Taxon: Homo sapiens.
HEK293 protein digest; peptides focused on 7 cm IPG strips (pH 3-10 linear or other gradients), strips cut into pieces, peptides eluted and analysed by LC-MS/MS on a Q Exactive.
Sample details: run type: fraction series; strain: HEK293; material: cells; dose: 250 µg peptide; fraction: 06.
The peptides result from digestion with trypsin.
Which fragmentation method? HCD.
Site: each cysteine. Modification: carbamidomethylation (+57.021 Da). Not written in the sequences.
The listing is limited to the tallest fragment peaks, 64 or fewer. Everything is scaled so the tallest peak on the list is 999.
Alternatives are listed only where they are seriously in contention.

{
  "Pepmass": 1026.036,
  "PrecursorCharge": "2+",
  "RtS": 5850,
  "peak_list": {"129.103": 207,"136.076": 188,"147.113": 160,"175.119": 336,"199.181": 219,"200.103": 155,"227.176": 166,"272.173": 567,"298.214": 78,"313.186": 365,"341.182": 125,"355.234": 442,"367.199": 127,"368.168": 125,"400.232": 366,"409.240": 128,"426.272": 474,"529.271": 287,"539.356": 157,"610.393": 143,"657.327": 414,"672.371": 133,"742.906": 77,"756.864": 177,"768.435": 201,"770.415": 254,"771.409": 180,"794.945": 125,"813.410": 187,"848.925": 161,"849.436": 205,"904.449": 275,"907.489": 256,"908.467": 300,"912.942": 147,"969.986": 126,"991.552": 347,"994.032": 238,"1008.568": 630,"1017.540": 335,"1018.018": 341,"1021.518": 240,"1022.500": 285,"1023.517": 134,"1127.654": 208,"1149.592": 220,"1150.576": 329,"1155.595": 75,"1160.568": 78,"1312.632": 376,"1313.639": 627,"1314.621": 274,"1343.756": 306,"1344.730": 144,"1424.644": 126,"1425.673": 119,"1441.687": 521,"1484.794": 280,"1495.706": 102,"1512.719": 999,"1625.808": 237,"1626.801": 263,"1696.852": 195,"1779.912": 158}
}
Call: LLQALAQYQN(deam)HLQEQPR (prob. 45%); else LLQALAQYQ(deam)NHLQEQPR (prob. 40%); else LLQALAQ(deam)YQNHLQEQPR (prob. 5%)
Neutral mass: 2050.057 Da
Identified fragments for the leading candidate: [(175.119, "y1+"), (272.173, "y2+"), (400.232, "y3+"), (529.271, "y4+"), (657.327, "y5+"), (770.415, "y6+"), (1022.500, "y8+"), (1150.576, "y9+"), (1313.639, "y10+"), (1441.687, "y11+"), (1512.719, "y12+"), (756.864, "y12++"), (1625.808, "y13+"), (813.410, "y13++"), (1696.852, "y14+"), (848.925, "y14++"), (912.942, "y15++"), (227.176, "b2+"), (355.234, "b3+"), (426.272, "b4+"), (539.356, "b5+"), (610.393, "b6+"), (1779.912, "b15+"), (1424.644, "y11-NH3+"), (1495.706, "y12-NH3+"), (904.449, "y15-NH3++"), (409.240, "b4-NH3+"), (199.181, "a2+"), (200.103, "QA internal"), (313.186, "LQA internal"), (136.076, "Y immonium"), (1626.801, "y13+ isotope")]